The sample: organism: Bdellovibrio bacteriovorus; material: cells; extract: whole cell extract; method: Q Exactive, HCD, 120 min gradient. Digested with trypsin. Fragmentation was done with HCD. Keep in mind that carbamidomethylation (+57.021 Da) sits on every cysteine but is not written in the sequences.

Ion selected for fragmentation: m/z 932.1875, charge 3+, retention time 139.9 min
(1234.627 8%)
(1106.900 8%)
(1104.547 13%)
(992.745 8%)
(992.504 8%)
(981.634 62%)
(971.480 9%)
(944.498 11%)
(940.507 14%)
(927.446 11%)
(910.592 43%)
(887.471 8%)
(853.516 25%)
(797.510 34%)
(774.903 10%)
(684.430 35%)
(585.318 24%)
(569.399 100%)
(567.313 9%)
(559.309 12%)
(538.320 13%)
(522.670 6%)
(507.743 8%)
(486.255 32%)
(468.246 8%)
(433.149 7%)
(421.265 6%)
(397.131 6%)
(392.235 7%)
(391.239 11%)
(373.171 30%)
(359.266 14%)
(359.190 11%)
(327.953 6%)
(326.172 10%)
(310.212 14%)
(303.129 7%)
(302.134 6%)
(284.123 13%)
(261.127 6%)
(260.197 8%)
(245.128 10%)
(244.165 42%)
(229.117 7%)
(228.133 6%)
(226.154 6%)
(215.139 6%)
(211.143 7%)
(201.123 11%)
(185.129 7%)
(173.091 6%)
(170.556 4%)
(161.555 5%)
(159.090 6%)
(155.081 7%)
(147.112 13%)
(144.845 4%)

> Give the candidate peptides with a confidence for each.
1. ATEALVQNINTLETSDIALIDPLVIK - 0.99

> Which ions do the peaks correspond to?
569.399 -> y5, 981.634 -> y9, 910.592 -> y8, 684.430 -> y6, 797.510 -> y7, 486.255 -> b5, 373.171 -> b4, 585.318 -> b6, 359.266 -> y3, 940.507 -> b9, 310.212 -> internal PLV, 147.112 -> y1, 284.123 -> b3-H2O, 201.123 -> internal DI-CO, 326.172 -> internal IDP, 567.313 -> b6-H2O, 260.197 -> y2, 468.246 -> b5-H2O, 211.143 -> internal PL, 185.129 -> internal AL, 155.081 -> b2-H2O, 229.117 -> internal DI, 302.134 -> b3, 215.139 -> internal TL, 173.091 -> b2
Likely interfering peptide: AVGPYSQAIQIGDMLFCSGQISIDPK (3+, m/z 932.46): 228.133 -> b3, 244.165 -> y2, 359.190 -> y3, 559.309 -> y5, 944.498 -> y9